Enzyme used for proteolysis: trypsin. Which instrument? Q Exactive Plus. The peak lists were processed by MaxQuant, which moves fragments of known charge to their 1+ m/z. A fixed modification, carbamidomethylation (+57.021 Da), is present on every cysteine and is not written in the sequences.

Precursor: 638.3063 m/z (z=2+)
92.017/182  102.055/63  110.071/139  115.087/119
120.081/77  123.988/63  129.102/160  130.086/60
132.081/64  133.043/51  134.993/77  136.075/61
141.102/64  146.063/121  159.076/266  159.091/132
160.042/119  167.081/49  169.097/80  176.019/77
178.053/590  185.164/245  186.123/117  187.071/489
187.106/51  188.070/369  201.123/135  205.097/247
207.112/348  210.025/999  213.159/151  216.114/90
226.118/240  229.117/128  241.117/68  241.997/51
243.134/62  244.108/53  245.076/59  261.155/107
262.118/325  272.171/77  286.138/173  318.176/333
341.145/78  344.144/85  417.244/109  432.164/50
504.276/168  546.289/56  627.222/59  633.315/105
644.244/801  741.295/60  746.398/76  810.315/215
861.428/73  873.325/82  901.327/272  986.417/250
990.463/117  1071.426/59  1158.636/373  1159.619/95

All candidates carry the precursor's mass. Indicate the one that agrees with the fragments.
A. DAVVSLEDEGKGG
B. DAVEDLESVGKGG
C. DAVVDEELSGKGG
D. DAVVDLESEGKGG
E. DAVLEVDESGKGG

B fits best.

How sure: near certain
Marked peaks:
102.055	immonium E
159.076	a2
187.071	b2
261.155	y3
286.138	b3
318.176	y4
417.244	y5
504.276	y6
633.315	y7
746.398	y8
861.428	y9
990.463	y10